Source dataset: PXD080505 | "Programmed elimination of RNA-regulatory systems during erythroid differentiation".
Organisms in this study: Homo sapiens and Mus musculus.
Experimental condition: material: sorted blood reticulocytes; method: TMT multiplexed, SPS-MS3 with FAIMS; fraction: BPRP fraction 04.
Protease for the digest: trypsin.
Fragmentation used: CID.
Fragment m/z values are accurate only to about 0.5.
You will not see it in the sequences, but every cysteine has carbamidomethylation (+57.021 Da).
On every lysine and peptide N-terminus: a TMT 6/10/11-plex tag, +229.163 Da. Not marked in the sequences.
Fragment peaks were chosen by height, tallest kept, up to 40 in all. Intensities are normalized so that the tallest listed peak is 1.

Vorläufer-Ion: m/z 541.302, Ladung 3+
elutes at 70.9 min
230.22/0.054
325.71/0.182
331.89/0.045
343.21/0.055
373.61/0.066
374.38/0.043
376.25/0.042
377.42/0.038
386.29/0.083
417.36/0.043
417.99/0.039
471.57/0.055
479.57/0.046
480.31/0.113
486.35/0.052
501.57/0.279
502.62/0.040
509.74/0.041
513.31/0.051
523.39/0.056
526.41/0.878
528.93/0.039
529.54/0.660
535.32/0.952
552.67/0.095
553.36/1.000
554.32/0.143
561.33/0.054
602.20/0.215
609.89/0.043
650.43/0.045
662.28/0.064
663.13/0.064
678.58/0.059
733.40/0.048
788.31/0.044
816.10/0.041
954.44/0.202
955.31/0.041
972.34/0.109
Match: IPLPPSWTDNPR (prob. 99%)
Modifications: only the fixed ones
Chemical formula: C72[13C]4H117N18[15N]O20
Intensity explained: 50%
Cleavages seen: 7 of 11
Measured neutral mass: 1620.884 Da
Peak labels: 325.71 b4^2; 343.21 b1; 386.29 y3; 417.99 b6^2; 526.41 y9-H2O^2; 553.36 b3; 554.32 b3+i; 561.33 b8^2; 602.20 y5; 609.89 b9-H2O^2; 650.43 b4; 788.31 y6; 954.44 y8-H2O; 955.31 y8-H2O+i; 972.34 y8